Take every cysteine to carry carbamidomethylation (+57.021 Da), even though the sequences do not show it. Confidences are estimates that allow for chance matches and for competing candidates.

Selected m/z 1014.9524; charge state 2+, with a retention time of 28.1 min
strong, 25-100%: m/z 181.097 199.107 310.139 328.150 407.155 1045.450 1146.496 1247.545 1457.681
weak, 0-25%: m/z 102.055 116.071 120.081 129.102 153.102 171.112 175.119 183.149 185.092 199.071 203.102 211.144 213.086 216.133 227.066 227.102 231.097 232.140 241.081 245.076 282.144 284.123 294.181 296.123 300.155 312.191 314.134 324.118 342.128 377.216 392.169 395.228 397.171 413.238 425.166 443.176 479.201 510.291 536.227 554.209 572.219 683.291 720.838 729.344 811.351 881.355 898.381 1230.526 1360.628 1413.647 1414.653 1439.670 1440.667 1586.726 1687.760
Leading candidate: EDPTEPLTTFSQFGSCGR, probability 99%
Elemental formula: C86H129N23O32S; Monoisotopic mass: 2027.8895 Da; Mass error: +0.4 ppm; Explained intensity: 86%; From protein: Factor VII-activating protease (HABP2, A0A5F5PJC3); Position in protein: 245-262; Residues whose order the peaks leave open: E1-D2
Fragment ions:
| m/z | ion |
|---|---|
| 175.119 | y1 |
| 232.140 | y2 |
| 392.169 | y3 |
| 479.201 | y4 |
| 536.227 | y5 |
| 683.291 | y6 |
| 811.351 | y7 |
| 898.381 | y8 |
| 1045.450 | y9 |
| 1146.496 | y10 |
| 1247.545 | y11 |
| 1360.628 | y12 |
| 1457.681 | y13 |
| 729.344 | y13^2+ |
| 1586.726 | y14 |
| 1687.760 | y15 |
| 245.076 | b2 |
| 342.128 | b3 |
| 443.176 | b4 |
| 572.219 | b5 |
| 881.355 | y8-NH3 |
| 1230.526 | y11-NH3 |
| 1439.670 | y13-H2O |
| 1440.667 | y13-NH3 |
| 227.066 | b2-H2O |
| 324.118 | b3-H2O |
| 425.166 | b4-H2O |
| 554.209 | b5-H2O |
| 102.055 | a1 |
| 314.134 | a3 |
| 171.112 | int. PT-CO |
| 181.097 | int. PT-H2O |
| 183.149 | int. PL-CO |
| 185.092 | int. DP-CO |
| 199.107 | int. PT |
| 203.102 | int. TT |
| 211.144 | int. PL |
| 213.086 | int. DP |
| 227.102 | int. EP |
| 231.097 | int. TE |
| 294.181 | int. PLT-H2O |
| 310.139 | int. PTE-H2O |
| 312.191 | int. PLT |
| 328.150 | int. PTE |
| 413.238 | int. PLTT |
| 120.081 | immonium F |

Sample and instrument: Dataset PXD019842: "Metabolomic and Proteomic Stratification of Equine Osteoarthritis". The sample derives from Equus caballus. Recorded for this sample: material: synovial fluid; extract: ProteoMiner depleted. Protease used: trypsin. MS instrument: Q Exactive.